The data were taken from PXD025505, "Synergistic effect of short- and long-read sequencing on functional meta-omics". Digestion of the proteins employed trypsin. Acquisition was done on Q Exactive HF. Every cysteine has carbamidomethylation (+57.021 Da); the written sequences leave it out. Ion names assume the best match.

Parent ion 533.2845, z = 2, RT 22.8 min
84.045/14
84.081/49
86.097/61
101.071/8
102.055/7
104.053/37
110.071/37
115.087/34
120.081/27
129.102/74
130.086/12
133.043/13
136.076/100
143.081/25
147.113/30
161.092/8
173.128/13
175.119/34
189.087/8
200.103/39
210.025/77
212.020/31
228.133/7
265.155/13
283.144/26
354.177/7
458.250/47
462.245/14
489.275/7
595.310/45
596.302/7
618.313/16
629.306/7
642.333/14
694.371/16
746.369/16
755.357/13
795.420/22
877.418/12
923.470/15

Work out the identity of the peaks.
y1 (175.12); y3 (458.25); y4 (595.31); y5 (694.37); y6 (795.42); y8 (923.47); y8(2+) (462.25); b2 (143.08); b3 (200.10); b5-H2O (354.18); a2 (115.09); Imm-H (110.07)

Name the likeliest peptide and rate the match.
AAGATVHPWR (99%)

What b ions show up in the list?
b2 and b3.

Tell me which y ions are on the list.
y1, y3, y4, y5, y6 and y8.